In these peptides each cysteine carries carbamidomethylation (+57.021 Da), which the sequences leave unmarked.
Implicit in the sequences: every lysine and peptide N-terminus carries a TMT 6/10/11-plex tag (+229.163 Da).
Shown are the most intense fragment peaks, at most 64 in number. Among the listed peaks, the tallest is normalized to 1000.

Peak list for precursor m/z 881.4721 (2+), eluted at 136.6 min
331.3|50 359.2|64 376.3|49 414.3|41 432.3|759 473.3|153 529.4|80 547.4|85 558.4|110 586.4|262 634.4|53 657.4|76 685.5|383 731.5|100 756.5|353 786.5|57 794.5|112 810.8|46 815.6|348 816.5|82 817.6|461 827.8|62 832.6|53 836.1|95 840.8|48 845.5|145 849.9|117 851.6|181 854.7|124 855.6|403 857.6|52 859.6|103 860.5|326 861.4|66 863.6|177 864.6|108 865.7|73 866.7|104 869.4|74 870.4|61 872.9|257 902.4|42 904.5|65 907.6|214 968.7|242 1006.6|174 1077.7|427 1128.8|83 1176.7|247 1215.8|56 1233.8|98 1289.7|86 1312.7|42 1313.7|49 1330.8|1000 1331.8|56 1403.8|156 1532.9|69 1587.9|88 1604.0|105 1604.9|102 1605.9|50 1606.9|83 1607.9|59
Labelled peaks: y4 432.3, y5 +N(+0.98) 547.4, y6 +S 634.4, y7 +C 794.5, y8 +L 907.6, y9 +V 1006.6, y10 +A 1077.7, y11 +V 1176.7, y12 +L 1289.7, y13 +N 1403.8, b1 +E 359.2, b2 +N 473.3, b3 +L 586.4, b4 +V 685.5, b5 +A 756.5, b6 +V 855.6, b7 +L 968.7, b8 +C 1128.8, b9 +S 1215.8, b10 +N(+0.98) 1330.8, b13 +GSI 1587.9, y4-18 414.3, y5-18 529.4, b10-18 1312.7, b10-17 1313.7, a1 331.3, a3 558.4, precursor-18^2+ 872.9, b10 M+1 1331.8
Leading candidate: ENLVAVLCSN(+0.98)GSIR - 99%
Modifications: deamidation on N10
Chemical formula: C71[13C]4H129N20[15N]O25S
Calculated mass: 1760.9294 Da
Error: +0.2 ppm
Bonds covered: 11 of 13
Organism: Homo sapiens
Residues whose order the peaks leave open: G11-I13

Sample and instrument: The sample derives from Homo sapiens. Recorded for this sample: run type: fraction series; strain: Jurkat; material: cells; health: T-cell acute lymphoblastic leukemia cell line; time: 4 hours; tmt channels: vehicle (DMSO) x3, ALV1 1 µM, ALV2 1 µM; fraction: 18. Proteolytic enzyme: trypsin. How were the spectra acquired? On Orbitrap Fusion Lumos, using CID. Fragment masses are of low resolution, good to about 0.5 m/z.